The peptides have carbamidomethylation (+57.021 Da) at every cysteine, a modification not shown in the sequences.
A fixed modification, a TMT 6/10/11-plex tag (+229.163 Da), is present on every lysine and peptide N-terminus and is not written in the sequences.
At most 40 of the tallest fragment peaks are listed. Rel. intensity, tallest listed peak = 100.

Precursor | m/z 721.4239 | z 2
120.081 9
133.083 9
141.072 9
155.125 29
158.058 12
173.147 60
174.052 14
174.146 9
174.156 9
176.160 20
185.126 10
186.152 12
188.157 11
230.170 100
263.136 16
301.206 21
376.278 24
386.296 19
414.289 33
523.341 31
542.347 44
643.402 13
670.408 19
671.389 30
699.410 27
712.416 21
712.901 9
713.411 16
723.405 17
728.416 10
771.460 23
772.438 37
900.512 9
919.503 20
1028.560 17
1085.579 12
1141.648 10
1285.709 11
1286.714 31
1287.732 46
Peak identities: 376.278 y1 +K; 523.341 y2 +F; 670.408 y3 +F; 771.460 y4 +T; 900.512 y5 +E; 1028.560 y6 +Q; 1141.648 y7 +L; 301.206 b1 +A; 414.289 b2 +L; 542.347 b3 +Q; 671.389 b4 +E; 772.438 b5 +T; 919.503 b6 +F; 386.296 a2; 712.416 prec-H2O(2+); 712.901 prec-NH3(2+); 120.081 imm F; 230.170 cleaved tag
Best candidate: ALQETFFK, 99%
Molecular formula: C63[13C]8H110N12[15N]2O17; Theoretical neutral mass: 1440.8382 Da; Backbone bonds with an ion: 7 of 7; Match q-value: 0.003; Observed mass: 1440.833 Da; Stretches of unproven order: none

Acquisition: The sample: organism: Haematococcus pluvialis; material: extracellular vesicles from culture medium; treatment: high light (350 µmol/m2/s) and sodium acetate (45 mM) stress; extract: exosome protein extraction kit, tryptic peptides; method: TMT labelling, HPLC fractionation, LC-MS/MS. Proteins were proteolysed with trypsin.